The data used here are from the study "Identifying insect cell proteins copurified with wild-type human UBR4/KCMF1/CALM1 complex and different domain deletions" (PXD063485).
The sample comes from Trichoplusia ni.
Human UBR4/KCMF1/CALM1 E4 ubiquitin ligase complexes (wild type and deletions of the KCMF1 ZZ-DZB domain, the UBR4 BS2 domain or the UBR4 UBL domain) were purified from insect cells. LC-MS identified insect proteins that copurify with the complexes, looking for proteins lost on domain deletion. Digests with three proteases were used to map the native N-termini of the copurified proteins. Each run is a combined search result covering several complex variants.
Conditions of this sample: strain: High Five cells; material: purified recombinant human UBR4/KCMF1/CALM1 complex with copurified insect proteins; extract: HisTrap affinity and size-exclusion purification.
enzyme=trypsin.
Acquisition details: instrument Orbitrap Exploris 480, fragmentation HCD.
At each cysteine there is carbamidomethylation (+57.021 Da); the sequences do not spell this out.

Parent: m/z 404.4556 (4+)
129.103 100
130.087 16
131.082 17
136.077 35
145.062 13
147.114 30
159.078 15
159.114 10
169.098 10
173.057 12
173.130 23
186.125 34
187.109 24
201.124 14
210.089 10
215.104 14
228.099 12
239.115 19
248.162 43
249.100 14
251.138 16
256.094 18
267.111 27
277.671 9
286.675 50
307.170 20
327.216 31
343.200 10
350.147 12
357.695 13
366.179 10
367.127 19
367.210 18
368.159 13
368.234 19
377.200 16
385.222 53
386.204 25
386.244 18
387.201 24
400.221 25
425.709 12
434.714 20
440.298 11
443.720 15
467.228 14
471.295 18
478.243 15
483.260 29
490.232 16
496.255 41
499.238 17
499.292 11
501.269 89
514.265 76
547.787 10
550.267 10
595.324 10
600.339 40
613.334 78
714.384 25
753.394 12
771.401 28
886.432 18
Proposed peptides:
1. TGKVDVEN[Deamidated]GTVEHTK, near certain
Molecular formula: C67H111N19O27; Calculated mass: 1613.7897 Da; Precursor error: +2.2 ppm; Matched intensity: 78%; Backbone bonds with an ion: 12 of 14; From protein: Protein 4.1 homolog isoform X1 (LOC113494423, A0A7E5VJS5); Protein's organism: Trichoplusia ni; Residues whose order the peaks leave open: T1-G2, K3-V4
Peak identities: y_1-18 at 129.103 | y_1-17 at 130.087 | a_2 at 131.082 | internal-N[Deamidated]G-28 at 145.062 | y_1 at 147.114 | b_2 at 159.078 | internal-N[Deamidated]G at 173.057 | internal-TV-28 at 173.130 | internal-GK at 186.125 | internal-VD-28 at 187.109 | internal-TV at 201.124 | internal-VD at 215.104 | internal-HT at 239.115 | y_2 at 248.162 | internal-EH-18 at 249.100 | b_5(2+) at 251.138 | internal-EH at 267.111 | y_5(2+) at 307.170 | internal-KVD at 343.200 | internal-EHT-18 at 350.147 | y_6(2+) at 357.695 | internal-VEH at 366.179 | y_3-18 at 367.210 | internal-EHT at 368.159 | b_4-18 at 368.234 | y_7-18(2+) at 377.200 | y_3 at 385.222 | y_7(2+) at 386.204 | b_4 at 386.244 | internal-GKVD at 400.221 | y_8-18(2+) at 434.714 | y_8(2+) at 443.720 | internal-TVEH at 467.228 | b_5-18 at 483.260 | y_4-18 at 496.255 | y_9-18(2+) at 499.238 | b_5 at 501.269 | y_4 at 514.265 | y_5-18 at 595.324 | b_6 at 600.339 | y_5 at 613.334 | y_6 at 714.384 | y_7-18 at 753.394 | y_7 at 771.401 | y_8 at 886.432